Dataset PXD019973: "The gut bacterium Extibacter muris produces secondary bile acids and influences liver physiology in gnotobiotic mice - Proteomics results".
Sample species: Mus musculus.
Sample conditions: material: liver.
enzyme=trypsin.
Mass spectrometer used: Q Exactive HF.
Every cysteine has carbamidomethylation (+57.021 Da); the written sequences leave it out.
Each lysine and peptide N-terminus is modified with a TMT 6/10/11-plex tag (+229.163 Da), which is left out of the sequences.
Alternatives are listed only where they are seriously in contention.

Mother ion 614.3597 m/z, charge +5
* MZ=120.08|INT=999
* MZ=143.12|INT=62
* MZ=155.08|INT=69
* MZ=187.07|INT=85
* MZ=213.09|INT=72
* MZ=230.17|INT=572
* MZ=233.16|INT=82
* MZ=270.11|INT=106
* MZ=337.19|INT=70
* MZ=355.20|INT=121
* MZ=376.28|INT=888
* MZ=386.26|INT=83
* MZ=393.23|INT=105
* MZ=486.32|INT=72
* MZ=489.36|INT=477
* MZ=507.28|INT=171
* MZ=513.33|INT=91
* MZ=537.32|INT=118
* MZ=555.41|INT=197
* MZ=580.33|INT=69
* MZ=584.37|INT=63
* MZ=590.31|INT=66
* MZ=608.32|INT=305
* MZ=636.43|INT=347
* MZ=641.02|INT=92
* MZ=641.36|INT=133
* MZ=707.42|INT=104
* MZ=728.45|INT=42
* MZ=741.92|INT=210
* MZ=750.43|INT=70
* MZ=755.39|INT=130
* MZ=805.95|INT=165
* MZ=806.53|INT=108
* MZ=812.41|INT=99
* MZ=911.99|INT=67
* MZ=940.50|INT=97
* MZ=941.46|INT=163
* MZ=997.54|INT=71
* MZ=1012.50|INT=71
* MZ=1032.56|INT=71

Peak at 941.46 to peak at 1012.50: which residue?
Here the gap is 71.04, a match for alanine (A) with its residue mass of 71.04.

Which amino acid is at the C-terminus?
Lysine, written K.

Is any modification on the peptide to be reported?
The answer is no.

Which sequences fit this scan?
YNTFGEALKQPDGIAVVGIFLK 99%

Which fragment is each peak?
120.08 [F immonium]; 376.28 [y1]; 230.17 [intact tag]; 489.36 [y2]; 636.43 [y3]; 608.32 [b3]; 741.92 [b9++]; 507.28 [b2]; 805.95 [b10++]; 941.46 [b6]; 755.39 [b4]; 806.53 [y5]; 270.11 [internal PDG]; 393.23 [b1]; 812.41 [b5]; 940.50 [b13++]; 187.07 [internal GE]; 213.09 [internal PD]; 486.32 [internal KQ]; 1012.50 [b7]; 1032.56 [b15++]; 580.33 [a3]; 911.99 [b12++]; 590.31 [b3-H2O]